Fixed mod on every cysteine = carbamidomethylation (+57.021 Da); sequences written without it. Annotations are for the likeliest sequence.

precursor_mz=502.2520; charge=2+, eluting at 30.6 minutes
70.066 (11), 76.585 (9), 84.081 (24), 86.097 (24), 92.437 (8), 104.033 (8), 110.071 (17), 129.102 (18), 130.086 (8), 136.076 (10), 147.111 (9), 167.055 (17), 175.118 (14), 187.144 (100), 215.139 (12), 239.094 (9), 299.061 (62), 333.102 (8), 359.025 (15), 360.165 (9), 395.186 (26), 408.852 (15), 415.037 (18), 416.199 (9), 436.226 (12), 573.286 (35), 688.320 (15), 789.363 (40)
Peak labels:
175.118  y1
436.226  y3
573.286  y4
688.320  y5
789.363  y6
395.186  y6^2+
215.139  b2
187.144  a2
86.097  immonium L/I
110.071  immonium H
Likeliest peptide: TLTDHNFR
Est. probability: 0.99
Next best: none found
Modified residues: none; Chemical formula: C43H66N14O14; Explained intensity: 53%; Bond coverage: 5 of 7; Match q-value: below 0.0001; From protein: YaaQ (BATR1942_18755, A0ABM5M3J2); Neutral mass: 1002.489 Da; Stretches of unproven order: T1-L2, N6-F7

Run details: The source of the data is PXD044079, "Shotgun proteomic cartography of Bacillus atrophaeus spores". Sampled organism(s): Bacillus atrophaeus ATCC 9372. Conditions of this sample: strain: ATCC 9372; material: spores; extract: SDS-PAGE single band, trypsin digest. Proteolytic enzyme: trypsin. The instrument used was Q Exactive HF.